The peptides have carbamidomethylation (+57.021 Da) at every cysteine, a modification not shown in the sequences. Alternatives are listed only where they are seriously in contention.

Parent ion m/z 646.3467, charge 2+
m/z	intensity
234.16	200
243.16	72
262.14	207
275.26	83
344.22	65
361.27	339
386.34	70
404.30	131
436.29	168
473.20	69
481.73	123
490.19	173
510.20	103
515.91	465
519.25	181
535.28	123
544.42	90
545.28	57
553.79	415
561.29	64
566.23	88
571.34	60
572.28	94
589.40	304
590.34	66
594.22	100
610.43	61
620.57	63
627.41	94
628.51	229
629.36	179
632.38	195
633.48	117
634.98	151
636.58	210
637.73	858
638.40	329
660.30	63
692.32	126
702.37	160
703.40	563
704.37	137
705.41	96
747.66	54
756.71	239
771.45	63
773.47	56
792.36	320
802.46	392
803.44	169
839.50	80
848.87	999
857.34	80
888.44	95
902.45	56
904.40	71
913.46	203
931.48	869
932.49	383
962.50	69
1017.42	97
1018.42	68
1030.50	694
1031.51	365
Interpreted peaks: {"y2": 275.26, "y3": 404.30, "y4": 519.25, "y5": 632.38, "y6": 703.40, "y7": 802.46, "y8": 931.48, "y9": 1030.50, "y9++": 515.91, "b2": 262.14, "b3": 361.27, "b4": 490.19, "b6": 660.30, "b7": 773.47, "b8": 888.44, "b9": 1017.42, "y3-H2O": 386.34, "y8-H2O": 913.46, "b3-NH3": 344.22, "b4-NH3": 473.20, "b5-H2O": 571.34, "b5-NH3": 572.28, "a2": 234.16, "a5": 561.29, "y10++ or b5": 589.40, "parent-H2O++": 637.73, "y6 M+1": 704.37, "y7 M+1": 803.44, "y8 M+1": 932.49, "b9 M+1": 1018.42, "y9 M+1": 1031.51}
Putative peptide: NFVEVALDEKK (confident, 99%)
Chemical formula: C58H94N14O19; Calculated mass: 1290.6820 Da; Bonds covered: 8 of 10; Precursor neutral mass: 1290.679 Da; Order taken from the database: N1-F2

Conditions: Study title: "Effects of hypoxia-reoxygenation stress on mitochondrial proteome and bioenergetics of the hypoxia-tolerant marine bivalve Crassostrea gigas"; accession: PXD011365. Species sampled: Magallana gigas. Sample conditions: material: gill mitochondria; extract: phosphoprotein-enriched mitochondrial proteins. Digested with trypsin. Expect fragment mass errors of up to 0.5 m/z.